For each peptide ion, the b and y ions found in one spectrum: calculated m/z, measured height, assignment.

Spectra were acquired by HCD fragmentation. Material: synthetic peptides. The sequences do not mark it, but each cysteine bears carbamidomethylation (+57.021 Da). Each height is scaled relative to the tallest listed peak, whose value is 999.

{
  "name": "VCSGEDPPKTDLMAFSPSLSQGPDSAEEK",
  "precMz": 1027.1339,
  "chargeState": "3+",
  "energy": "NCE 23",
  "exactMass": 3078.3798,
  "mzs": [147.113, 260.106, 347.138, 648.229, 672.818, 715.818, 716.334, 751.337, 775.347, 824.871, 832.368, 868.387, 947.449, 960.427, 960.429, 1047.459, 1160.543, 1216.586, 1299.589, 1344.628, 1430.629, 1431.660, 1501.666, 1578.728, 1648.734, 1735.767],
  "intensities": [108, 150, 72, 280, 654, 76, 350, 240, 97, 155, 479, 347, 68, 94, 94, 452, 133, 187, 100, 999, 64, 250, 199, 163, 136, 151],
  "assignment": ["y1", "b2", "b3", "b6", "y13^2", "b13^2", "y14^2", "b14^2", "y7", "b15^2", "y8", "b16^2", "y18^2", "y9", "b18^2", "y10", "y11", "y23^2", "b12", "y13", "b13", "y14", "b14", "y15", "b15", "b16"]
}

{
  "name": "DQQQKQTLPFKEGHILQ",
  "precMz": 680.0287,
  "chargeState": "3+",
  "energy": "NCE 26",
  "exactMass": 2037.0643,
  "mzs": [147.076, 244.093, 260.160, 372.151, 373.245, 378.685, 429.209, 485.751, 500.210, 534.795, 567.325, 591.338, 628.305, 671.859, 736.381, 756.363, 769.938, 833.421, 857.411, 889.963, 897.997, 946.505, 970.495, 1068.584],
  "intensities": [999, 176, 611, 76, 40, 36, 229, 93, 68, 561, 54, 61, 56, 69, 63, 81, 77, 789, 247, 684, 123, 514, 222, 469],
  "assignment": ["y1", "b2", "y2", "b3", "y3", "b6^2", "b7^2", "b8^2", "b4", "y9^2", "y5", "y10^2", "b5", "b11^2", "b12^2", "b6", "y13^2", "b14^2", "b7", "b15^2", "y15^2", "b16^2", "b8", "y9"]
}

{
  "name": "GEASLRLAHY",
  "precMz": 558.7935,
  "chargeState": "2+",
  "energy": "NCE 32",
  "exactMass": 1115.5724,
  "mzs": [182.081, 187.071, 258.108, 307.666, 319.140, 345.140, 364.208, 386.727, 390.177, 399.727, 430.243, 458.225, 465.761, 468.257, 503.261, 530.283, 614.326, 659.362, 727.410, 772.446, 798.447, 859.478, 930.516, 935.506],
  "intensities": [79, 369, 76, 6, 347, 27, 7, 12, 51, 17, 56, 6, 263, 379, 36, 67, 125, 89, 139, 91, 999, 284, 367, 142],
  "assignment": ["y1", "b2", "b3", "b6^2", "y2", "b4", "b7^2", "y6^2", "y3", "b8^2", "y7^2", "b5", "y8^2", "b9^2", "y4", "y9^2", "b6", "y5", "b7", "y6", "b8", "y7", "y8", "b9"]
}

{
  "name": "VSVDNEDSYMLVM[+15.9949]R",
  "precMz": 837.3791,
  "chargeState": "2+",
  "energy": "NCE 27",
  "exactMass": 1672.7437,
  "mzs": [175.119, 187.108, 322.154, 401.203, 421.223, 515.246, 534.307, 665.347, 744.329, 915.443, 1030.470, 1159.512, 1273.555, 1388.582],
  "intensities": [136, 434, 481, 175, 462, 155, 515, 619, 115, 525, 999, 358, 337, 750],
  "assignment": ["y1", "b2", "y2", "b4", "y3", "b5", "y4", "y5", "y12^2", "y7", "y8", "y9", "y10", "y11"]
}

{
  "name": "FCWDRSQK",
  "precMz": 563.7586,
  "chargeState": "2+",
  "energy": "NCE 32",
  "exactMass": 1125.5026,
  "mzs": [147.113, 275.171, 308.106, 362.203, 410.209, 490.224, 494.186, 518.305, 609.213, 633.331, 765.314, 819.411, 852.346, 979.441, 980.404],
  "intensities": [185, 13, 404, 30, 58, 587, 13, 186, 28, 259, 35, 999, 45, 207, 208],
  "assignment": ["y1", "y2", "b2", "y3", "y6^2", "y7^2", "b3", "y4", "b4", "y5", "b5", "y6", "b6", "y7", "b7"]
}

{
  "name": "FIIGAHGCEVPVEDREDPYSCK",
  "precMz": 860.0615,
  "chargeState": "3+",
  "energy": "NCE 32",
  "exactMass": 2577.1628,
  "mzs": [147.113, 261.160, 307.143, 394.175, 527.735, 585.248, 639.361, 654.292, 696.383, 747.830, 797.364, 941.901, 962.947, 970.412, 985.456, 1038.941, 1084.524, 1093.005, 1102.970, 1159.512, 1298.532, 1494.653],
  "intensities": [224, 505, 319, 345, 88, 77, 94, 999, 54, 114, 70, 70, 352, 229, 189, 120, 210, 71, 111, 92, 70, 250],
  "assignment": ["y1", "b2", "y2", "y3", "y8^2", "y9^2", "b6", "y5", "b7", "y12^2", "y13^2", "y15^2", "b17^2", "y16^2", "b9", "y17^2", "b10", "b19^2", "y19^2", "y20^2", "y10", "y12"]
}

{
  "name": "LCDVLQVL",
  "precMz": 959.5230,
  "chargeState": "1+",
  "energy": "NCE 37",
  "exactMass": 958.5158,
  "mzs": [132.102, 231.170, 274.122, 389.149, 488.217, 601.301, 729.360],
  "intensities": [55, 19, 352, 999, 225, 31, 7],
  "assignment": ["y1", "y2", "b2", "b3", "b4", "b5", "b6"]
}